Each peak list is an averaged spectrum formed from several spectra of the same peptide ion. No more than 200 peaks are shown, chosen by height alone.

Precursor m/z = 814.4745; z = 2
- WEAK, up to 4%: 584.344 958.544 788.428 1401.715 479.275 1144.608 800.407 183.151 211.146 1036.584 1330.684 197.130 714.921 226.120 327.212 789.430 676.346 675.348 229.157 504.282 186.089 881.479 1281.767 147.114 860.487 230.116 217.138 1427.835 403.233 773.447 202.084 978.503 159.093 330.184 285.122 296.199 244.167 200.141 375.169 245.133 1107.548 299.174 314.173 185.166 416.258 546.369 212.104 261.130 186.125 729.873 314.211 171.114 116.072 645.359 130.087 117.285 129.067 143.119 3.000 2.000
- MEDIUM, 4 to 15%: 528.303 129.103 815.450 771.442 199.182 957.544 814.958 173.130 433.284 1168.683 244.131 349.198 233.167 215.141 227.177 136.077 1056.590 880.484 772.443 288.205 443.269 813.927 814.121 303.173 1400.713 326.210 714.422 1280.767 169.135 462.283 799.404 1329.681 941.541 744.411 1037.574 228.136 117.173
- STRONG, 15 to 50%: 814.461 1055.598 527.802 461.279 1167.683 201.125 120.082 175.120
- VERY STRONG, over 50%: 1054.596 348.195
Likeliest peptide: SIFILPPSKIELDR
Conf.: firm, 99%
Molecular formula: C76H126N18O21 | Share of listed intensity explained: 60% | Protein match: Guanylate kinase (gmk, P60546) | Residues whose order the peaks leave open: S1-I2, S8-K9, I10-E11, L12-D13
Annotation: 175.12 -> y1, 403.23 -> y3, 645.36 -> y5, 860.49 -> y7, 957.54 -> y8, 479.28 -> y8++, 1054.60 -> y9, 527.80 -> y9++, 1167.68 -> y10, 584.34 -> y10++, 1280.77 -> y11, 1427.84 -> y12, 714.42 -> y12++, 201.13 -> b2, 348.20 -> b3, 461.28 -> b4, 1036.58 -> y9-H2O, 1037.57 -> y9-NH3, 330.18 -> b3-H2O, 443.27 -> b4-H2O, 173.13 -> a2, 433.28 -> a4, 183.15 -> internal-LP-CO, 199.18 -> internal-IL-CO, 211.15 -> internal-LP, 227.18 -> internal-IL, 120.08 -> F immonium, 349.20 -> b3 isotope, 462.28 -> b4 isotope, 528.30 -> y9++ isotope, 714.92 -> y12++ isotope, 958.54 -> y8 isotope, 1055.60 -> y9 isotope, 1056.59 -> y9 2nd isotope, 1168.68 -> y10 isotope, 1281.77 -> y11 isotope

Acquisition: The sample was prepared from Escherichia coli. Precursor fragmentation: HCD.